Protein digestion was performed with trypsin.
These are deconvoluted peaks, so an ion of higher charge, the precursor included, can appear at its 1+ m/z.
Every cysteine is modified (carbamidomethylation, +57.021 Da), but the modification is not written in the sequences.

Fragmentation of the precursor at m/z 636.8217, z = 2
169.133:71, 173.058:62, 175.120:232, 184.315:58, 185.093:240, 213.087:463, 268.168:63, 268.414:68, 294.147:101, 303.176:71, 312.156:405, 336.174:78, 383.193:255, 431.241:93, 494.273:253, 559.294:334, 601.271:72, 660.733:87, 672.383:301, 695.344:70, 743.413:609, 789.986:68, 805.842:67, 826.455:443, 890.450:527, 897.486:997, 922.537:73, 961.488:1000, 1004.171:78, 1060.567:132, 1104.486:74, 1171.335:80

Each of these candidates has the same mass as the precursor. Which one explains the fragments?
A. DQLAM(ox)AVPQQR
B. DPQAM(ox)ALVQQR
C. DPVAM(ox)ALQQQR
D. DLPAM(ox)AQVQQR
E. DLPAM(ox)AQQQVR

C fits best. b and y ions with a match: 3 for A, 5 for B, 13 for C, 3 for D and 1 for E.

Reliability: 99%
Peak identities:
175.120,y1
185.093,a2
213.087,b2
268.168,internal PVA
294.147,b3-18
303.176,y2
312.156,b3
383.193,b4
431.241,y3
559.294,y4
601.271,b6
672.383,y5
743.413,y6
826.455,y7-64
890.450,y7
897.486,y8-64
961.488,y8
1060.567,y9